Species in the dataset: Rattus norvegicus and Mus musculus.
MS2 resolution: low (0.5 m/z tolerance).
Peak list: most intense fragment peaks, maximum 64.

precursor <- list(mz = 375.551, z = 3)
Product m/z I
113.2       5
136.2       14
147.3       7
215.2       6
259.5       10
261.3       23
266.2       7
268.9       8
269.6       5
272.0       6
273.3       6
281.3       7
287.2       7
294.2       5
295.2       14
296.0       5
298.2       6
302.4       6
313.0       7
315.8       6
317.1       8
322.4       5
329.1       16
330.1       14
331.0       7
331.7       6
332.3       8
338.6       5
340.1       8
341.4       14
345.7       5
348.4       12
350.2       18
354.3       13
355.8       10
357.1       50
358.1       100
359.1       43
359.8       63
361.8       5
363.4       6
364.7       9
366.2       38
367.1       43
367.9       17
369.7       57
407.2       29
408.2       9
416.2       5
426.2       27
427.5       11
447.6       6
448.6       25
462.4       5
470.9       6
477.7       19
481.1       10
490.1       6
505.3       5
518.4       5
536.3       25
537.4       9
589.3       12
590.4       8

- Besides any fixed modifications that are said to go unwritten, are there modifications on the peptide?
  Yes, namely oxidation on M8.

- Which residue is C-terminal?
  K, lysine.

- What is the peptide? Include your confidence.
  KIALYELM(+15.99)K
Certainty: secure, 99%
Alternative assignments: none in contention

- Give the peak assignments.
  359.8: b(6)++ | 369.7: p-H2O+++ | 407.2: y(3) | 426.2: b(4) | 536.3: y(4) | 350.2: y(5)++ | 136.2: Imm-Y | 295.2: b(5)++ or b(3)-H2O | 589.3: b(5) | 408.2: y(3) 13C | 537.4: y(4) 13C | 268.9: y(4)++ | 294.2: y(2)

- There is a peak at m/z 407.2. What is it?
  Assignment for m/z 407.2: y(3), i.e. the last 3 residues (LMK), charge 1+.

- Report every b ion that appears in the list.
  b4, b5 and b6.

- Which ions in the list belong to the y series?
  y2, y3, y4 and y5.